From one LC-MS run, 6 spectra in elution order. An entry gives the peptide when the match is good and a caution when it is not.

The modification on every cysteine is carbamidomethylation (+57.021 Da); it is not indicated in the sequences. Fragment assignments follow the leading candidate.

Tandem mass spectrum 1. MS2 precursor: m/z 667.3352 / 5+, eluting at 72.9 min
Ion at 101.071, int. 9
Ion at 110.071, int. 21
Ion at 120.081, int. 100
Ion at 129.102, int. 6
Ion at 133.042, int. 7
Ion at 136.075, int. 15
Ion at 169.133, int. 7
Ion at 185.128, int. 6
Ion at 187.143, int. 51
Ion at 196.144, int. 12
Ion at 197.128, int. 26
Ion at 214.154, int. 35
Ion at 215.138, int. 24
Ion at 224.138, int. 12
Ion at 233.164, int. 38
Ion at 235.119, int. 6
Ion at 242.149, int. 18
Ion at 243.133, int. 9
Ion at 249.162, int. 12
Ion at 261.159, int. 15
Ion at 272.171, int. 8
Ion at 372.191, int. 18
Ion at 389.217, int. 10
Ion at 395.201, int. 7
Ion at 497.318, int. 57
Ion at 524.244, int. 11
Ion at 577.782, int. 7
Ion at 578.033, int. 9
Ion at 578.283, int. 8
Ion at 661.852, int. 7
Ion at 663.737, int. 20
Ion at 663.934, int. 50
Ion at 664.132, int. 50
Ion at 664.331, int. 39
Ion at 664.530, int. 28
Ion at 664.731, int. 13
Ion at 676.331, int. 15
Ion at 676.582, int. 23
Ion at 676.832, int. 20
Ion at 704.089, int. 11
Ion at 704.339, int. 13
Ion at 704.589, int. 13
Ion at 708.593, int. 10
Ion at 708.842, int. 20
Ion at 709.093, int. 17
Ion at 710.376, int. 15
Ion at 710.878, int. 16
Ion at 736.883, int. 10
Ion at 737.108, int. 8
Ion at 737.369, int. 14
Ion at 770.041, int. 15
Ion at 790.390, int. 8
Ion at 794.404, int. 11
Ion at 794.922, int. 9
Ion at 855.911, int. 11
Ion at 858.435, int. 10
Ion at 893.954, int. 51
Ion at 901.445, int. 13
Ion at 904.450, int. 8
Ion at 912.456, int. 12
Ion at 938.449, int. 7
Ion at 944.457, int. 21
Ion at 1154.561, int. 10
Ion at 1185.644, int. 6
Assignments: y2 272.171, y4 497.318, y4^2+ 249.162, y10 1185.644, y11^2+ 661.852, y12^2+ 710.376, y13^2+ 790.390, y14^2+ 855.911, y15^2+ 912.456, y19^2+ 1154.561, y19^3+ 770.041, y23^3+ 901.445, y24^3+ 944.457, b2 242.149, b3 389.217, b2-H2O 224.138, b3-NH3 372.191, a1 101.071, a2 214.154, precursor-H2O^5+ 663.737, precursor-NH3^5+ 663.934, int(LE-CO) 215.138, int(LF-CO) 233.164, int(HP) 235.119, int(LE) 243.133, int(LF) 261.159, int(GSLH) 395.201, imm(H) 110.071, imm(F) 120.081, imm(C(cam)) 133.042, precursor-NH3^5+ isotope 664.132, precursor-NH3^5+ 2nd isotope 664.331, precursor-NH3^5+ 3rd isotope 664.530, y12^2+ isotope 710.878
Putative peptide: QLFLEGSLHPCNILMCPHTCVTNLPKPR
Match confidence: 0.90
Intensity explained: 62%

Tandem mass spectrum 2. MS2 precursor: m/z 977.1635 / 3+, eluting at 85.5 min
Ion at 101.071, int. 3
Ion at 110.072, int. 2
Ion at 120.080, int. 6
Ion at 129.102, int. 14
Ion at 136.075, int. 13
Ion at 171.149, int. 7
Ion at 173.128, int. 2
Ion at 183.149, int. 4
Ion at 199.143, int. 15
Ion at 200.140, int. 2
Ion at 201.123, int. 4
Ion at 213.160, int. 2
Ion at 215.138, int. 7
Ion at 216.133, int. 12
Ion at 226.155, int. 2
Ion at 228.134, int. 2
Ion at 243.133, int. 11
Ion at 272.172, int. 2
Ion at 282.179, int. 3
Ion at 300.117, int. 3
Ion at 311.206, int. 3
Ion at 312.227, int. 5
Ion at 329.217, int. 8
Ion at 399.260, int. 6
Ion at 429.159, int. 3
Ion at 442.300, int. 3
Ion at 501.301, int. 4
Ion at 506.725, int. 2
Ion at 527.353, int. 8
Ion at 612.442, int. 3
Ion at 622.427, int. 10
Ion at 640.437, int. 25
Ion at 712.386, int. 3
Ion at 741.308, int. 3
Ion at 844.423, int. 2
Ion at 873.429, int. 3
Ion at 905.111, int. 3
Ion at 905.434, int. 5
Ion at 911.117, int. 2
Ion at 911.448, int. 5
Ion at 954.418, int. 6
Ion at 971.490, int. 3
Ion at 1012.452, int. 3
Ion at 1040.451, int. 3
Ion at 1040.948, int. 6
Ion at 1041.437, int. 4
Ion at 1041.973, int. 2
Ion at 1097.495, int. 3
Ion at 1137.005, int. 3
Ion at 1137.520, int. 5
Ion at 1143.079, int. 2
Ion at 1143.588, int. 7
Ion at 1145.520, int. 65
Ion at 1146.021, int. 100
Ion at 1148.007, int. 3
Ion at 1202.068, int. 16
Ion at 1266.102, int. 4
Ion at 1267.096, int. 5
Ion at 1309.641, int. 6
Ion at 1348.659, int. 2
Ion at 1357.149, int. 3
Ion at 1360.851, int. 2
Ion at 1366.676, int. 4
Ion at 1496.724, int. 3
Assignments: y6 741.308, y8 1012.452, y8^2+ 506.725, y16^2+ 954.418, y18^2+ 1040.451, y20^2+ 1145.520, y21^2+ 1202.068, y22^2+ 1266.102, y24^3+ 911.117, b2 199.143, b3 312.227, b4 399.260, b5 527.353, b6 640.437, y20-NH3^2+ 1137.005, y24-H2O^2+ 1357.149, b6-H2O 622.427, a2 171.149, a6 612.442, precursor-NH3^3+ 971.490, int(LS-CO) 173.128, int(LS) 201.123, int(VL) 213.160, int(SK) 216.133, int(LSK-H2O) 311.206, int(LSK) 329.217, int(LSKL) 442.300, imm(Q) 101.071, imm(F) 120.080, imm(Y) 136.075, y24^3+ isotope 911.448, y18^2+ isotope 1040.948, y20^2+ isotope 1146.021
Putative peptide: VVLSKLPIGDVATQYFADRDMFCAGR
Match confidence: 0.90
Intensity explained: 74%

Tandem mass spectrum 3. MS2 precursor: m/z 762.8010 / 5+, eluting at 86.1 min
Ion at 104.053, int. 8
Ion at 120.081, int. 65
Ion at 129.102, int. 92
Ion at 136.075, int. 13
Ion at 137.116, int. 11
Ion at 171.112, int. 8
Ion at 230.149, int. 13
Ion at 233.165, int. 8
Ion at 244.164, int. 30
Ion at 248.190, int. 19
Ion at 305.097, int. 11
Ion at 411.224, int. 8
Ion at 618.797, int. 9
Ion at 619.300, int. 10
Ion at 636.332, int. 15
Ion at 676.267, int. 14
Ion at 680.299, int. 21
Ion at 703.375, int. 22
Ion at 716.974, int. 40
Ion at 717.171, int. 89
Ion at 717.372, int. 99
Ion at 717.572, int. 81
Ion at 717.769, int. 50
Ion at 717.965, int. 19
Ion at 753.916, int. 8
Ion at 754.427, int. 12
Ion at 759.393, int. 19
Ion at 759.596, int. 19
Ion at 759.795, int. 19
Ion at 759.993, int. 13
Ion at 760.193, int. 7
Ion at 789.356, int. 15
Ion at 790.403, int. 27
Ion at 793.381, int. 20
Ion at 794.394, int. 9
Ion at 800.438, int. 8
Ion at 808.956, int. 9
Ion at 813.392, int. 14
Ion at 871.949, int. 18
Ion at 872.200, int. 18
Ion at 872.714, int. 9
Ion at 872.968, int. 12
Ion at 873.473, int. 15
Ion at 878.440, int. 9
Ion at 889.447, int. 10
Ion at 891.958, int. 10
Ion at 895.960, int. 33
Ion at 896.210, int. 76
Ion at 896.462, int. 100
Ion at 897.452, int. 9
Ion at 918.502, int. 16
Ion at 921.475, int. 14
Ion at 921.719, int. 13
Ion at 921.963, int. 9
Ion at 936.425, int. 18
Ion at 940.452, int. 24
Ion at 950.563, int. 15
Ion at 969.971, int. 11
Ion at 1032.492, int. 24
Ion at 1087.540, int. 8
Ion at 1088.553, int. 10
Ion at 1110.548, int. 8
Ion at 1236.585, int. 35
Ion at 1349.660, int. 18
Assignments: y2 244.164, y7 703.375, y8 790.403, y9 918.502, y17^2+ 872.968, y33^5+ 716.974, b2 230.149, b22^3+ 813.392, b24^3+ 889.447, y1-H2O 129.102, precursor-NH3^5+ 759.393, imm(F) 120.081, y33^5+ isotope 717.171, y33^5+ 2nd isotope 717.372, y33^5+ 3rd isotope 717.572, precursor-NH3^5+ isotope 759.596, precursor-NH3^5+ 2nd isotope 759.795, precursor-NH3^5+ 3rd isotope 759.993, y17^2+ isotope 873.473
Putative peptide: KTPPEDCEGPFRPAEILKEGSVLDILKSPGFASPK
Match confidence: 0.60
Alternatives: something unlisted, probability 0.40

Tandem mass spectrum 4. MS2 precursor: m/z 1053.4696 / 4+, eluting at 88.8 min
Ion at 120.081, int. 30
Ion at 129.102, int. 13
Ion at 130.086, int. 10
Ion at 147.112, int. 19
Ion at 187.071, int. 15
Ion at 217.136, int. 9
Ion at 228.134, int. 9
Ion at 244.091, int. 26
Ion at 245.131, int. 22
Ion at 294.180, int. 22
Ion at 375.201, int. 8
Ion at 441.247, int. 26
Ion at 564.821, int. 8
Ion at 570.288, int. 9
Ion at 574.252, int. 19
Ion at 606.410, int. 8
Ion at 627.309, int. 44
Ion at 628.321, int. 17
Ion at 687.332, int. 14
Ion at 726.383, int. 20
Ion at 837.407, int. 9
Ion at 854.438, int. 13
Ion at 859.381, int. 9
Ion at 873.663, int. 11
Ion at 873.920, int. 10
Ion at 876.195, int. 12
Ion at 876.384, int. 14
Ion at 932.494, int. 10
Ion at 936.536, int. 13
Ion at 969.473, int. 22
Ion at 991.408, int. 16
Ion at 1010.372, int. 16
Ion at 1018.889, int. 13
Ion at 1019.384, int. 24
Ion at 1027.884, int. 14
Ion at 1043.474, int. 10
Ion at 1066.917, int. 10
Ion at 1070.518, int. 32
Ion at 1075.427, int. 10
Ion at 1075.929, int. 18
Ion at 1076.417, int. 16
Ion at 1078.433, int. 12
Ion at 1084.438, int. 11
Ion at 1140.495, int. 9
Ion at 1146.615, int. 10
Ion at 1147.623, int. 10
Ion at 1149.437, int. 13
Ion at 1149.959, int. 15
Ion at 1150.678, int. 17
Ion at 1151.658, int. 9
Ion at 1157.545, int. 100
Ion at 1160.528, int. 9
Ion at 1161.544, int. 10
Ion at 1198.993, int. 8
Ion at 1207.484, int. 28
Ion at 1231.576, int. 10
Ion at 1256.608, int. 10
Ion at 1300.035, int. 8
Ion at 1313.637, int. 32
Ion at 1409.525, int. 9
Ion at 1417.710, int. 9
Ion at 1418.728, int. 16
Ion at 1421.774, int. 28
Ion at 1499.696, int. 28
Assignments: y1 147.112, y2 294.180, y3 441.247, y4 570.288, y5 627.309, y6 726.383, y7 854.438, y8 969.473, y9 1070.518, y10 1157.545, y11 1256.608, y12 1313.637, y14 1499.696, b8 876.384, b9 991.408, b10 1078.433, b11 1207.484, b13 1409.525, b19^2+ 1027.884, b20^2+ 1084.438, b24^2+ 1300.035, y1-H2O 129.102, y1-NH3 130.086, y7-NH3 837.407, b19-H2O^2+ 1018.889, b19-NH3^2+ 1019.384, b20-H2O^2+ 1075.427, b20-NH3^2+ 1075.929, b21-NH3^2+ 1149.437, b22-NH3^2+ 1198.993, int(DA) 187.071, int(VQ) 228.134, int(DQ) 244.091, int(FVQ) 375.201, imm(F) 120.081
Putative peptide: DYGPRTDADSESDNSDNNTIFVQGLGEGVSTDQVGEFFK
Match confidence: 0.99
Intensity explained: 66%

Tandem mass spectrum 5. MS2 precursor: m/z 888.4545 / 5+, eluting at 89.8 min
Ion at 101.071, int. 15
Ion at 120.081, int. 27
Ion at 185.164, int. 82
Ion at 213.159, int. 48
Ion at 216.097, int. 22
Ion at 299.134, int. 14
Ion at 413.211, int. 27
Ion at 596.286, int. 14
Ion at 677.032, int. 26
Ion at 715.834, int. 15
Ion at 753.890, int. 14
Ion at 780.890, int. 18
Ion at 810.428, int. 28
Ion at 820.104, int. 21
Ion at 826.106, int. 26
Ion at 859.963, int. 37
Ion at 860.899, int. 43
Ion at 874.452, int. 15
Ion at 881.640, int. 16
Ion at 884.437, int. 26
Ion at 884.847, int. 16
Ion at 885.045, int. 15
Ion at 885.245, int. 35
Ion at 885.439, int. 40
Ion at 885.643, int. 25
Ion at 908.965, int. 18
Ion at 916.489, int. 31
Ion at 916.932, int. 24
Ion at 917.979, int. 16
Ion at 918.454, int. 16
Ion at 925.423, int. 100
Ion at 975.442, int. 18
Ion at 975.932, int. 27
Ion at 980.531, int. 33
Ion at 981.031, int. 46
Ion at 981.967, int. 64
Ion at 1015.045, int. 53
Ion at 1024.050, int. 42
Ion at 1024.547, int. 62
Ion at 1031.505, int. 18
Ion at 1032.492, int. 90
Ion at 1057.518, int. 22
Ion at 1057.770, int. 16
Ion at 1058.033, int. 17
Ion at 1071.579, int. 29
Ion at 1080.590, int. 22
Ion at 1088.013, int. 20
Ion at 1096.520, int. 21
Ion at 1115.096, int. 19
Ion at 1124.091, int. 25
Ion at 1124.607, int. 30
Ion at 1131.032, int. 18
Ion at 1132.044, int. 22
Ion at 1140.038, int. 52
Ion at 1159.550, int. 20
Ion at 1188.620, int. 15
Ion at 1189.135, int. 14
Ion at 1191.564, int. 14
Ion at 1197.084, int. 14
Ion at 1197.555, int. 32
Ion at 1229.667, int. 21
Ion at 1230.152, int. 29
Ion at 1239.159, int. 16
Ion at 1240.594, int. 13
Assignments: y3 413.211, y11 1191.564, y11^2+ 596.286, y14^2+ 780.890, y15^2+ 860.899, y16^2+ 925.423, y17^2+ 981.967, y18^2+ 1032.492, y19^2+ 1096.520, y20^2+ 1140.038, b2 213.159, b15^2+ 810.428, b16^2+ 859.963, b17^2+ 916.489, b18^2+ 980.531, b19^2+ 1024.050, b20^2+ 1080.590, b21^2+ 1124.091, b23^3+ 826.106, y13-NH3^2+ 715.834, y19-NH3^2+ 1088.013, y20-H2O^2+ 1131.032, b19-H2O^2+ 1015.045, b20-H2O^2+ 1071.579, b21-H2O^2+ 1115.096, b23-H2O^2+ 1229.667, b23-NH3^2+ 1230.152, a2 185.164, precursor-H2O^5+ 884.847, precursor-NH3^5+ 885.045, int(SQ) 216.097, imm(Q) 101.071, precursor-NH3^5+ isotope 885.245, precursor-NH3^5+ 2nd isotope 885.439, precursor-NH3^5+ 3rd isotope 885.643, b18^2+ isotope 981.031, b19^2+ isotope 1024.547
Putative peptide: LVSQGLEALRSEHQAVLQSLSQTIECLQQGGHEEGLVHEK
Match confidence: 0.90
Intensity explained: 71%

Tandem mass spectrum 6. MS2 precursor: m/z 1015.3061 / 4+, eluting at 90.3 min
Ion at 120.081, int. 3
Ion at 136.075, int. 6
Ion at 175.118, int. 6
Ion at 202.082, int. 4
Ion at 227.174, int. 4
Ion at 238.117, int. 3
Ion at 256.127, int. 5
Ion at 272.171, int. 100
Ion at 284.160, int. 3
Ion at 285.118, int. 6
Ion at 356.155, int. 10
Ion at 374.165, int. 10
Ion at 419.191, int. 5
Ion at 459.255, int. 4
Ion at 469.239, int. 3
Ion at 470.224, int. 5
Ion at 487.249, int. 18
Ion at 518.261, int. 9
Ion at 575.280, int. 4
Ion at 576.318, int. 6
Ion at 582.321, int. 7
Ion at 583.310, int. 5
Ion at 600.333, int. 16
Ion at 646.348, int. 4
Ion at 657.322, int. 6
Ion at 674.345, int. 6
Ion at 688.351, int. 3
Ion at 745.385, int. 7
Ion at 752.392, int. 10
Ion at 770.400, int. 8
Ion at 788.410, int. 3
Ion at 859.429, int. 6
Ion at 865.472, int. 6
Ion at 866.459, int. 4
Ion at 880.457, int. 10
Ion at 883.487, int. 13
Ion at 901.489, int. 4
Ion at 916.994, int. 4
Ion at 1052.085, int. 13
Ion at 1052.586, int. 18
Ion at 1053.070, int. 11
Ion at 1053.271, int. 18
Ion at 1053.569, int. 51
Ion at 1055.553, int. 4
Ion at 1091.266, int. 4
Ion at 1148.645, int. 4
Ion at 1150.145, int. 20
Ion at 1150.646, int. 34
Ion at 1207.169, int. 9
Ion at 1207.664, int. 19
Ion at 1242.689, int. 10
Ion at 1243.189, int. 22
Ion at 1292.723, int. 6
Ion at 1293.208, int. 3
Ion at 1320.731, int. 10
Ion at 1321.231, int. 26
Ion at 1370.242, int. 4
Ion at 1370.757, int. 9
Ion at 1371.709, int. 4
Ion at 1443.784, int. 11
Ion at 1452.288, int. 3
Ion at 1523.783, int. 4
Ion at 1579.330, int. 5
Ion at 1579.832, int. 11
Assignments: y1 175.118, y2 272.171, y10^2+ 576.318, y19^2+ 1052.085, y21^2+ 1150.145, y22^2+ 1207.169, y23^2+ 1242.689, y25^2+ 1320.731, b2 202.082, b4 374.165, b5 487.249, b6 600.333, b8 788.410, b9 901.489, b3-H2O 285.118, b4-H2O 356.155, b5-H2O 469.239, b5-NH3 470.224, b6-H2O 582.321, b6-NH3 583.310, b8-H2O 770.400, b9-H2O 883.487, a5 459.255, int(LI) 227.174, int(PGT-H2O) 238.117, int(PGT) 256.127, int(PGTY) 419.191, int(PGTYV) 518.261, int(PGTYVG) 575.280, imm(Y) 136.075, y19^2+ isotope 1052.586, y21^2+ isotope 1150.646, y22^2+ isotope 1207.664, y23^2+ isotope 1243.189, y25^2+ isotope 1321.231
Putative peptide: NSTALISTIPGTYVGVANPVPASLLLNKDPNLGLNRDPR
Match confidence: 0.90
Intensity explained: 67%

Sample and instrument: Sample organism: Homo sapiens. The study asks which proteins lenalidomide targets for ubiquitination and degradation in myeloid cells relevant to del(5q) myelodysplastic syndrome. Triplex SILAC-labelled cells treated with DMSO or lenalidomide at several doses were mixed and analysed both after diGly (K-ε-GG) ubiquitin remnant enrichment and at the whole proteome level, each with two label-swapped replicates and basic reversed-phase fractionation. The sample: extract: whole proteome; method: triplex SILAC (light/medium/heavy), basic reversed-phase fractionation, Q Exactive; silac mix: light lenalidomide 1 uM, medium lenalidomide 10 uM, heavy DMSO; fraction: 06. The sample was digested using trypsin. MS/MS fragmentation: HCD.